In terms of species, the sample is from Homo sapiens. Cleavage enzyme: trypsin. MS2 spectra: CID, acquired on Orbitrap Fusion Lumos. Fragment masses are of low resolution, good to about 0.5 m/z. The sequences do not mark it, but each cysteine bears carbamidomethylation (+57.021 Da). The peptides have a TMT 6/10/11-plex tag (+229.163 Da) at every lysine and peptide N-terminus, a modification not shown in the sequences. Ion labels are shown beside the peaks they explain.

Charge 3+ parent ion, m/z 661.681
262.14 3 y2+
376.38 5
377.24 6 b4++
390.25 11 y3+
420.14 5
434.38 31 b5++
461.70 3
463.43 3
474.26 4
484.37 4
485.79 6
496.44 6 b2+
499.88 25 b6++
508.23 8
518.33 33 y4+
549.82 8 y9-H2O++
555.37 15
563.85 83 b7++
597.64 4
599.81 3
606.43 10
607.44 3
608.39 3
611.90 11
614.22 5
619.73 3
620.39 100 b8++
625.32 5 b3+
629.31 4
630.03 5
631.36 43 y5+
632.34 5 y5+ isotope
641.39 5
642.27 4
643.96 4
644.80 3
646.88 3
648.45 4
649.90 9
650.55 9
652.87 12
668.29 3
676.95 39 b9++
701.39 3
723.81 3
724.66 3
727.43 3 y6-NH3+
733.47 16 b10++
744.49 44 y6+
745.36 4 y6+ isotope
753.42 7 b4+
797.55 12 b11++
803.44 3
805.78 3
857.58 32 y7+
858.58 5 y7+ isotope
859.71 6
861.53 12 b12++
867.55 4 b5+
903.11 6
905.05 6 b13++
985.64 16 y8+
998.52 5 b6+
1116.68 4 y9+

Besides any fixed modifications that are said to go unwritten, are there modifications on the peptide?
Modifications to report: none.

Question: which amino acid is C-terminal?
Arginine (R).

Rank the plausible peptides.
EHEQNMQLLLQQSR
Probability: 99%

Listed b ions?
b2, b3, b4, b5, b6, b7, b8, b9, b10, b11, b12 and b13.

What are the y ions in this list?
y2, y3, y4, y5, y6, y7, y8 and y9.

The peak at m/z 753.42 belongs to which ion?
Peak at m/z 753.42, assigned b4+: the first 4 residues (EHEQ), charge 1+.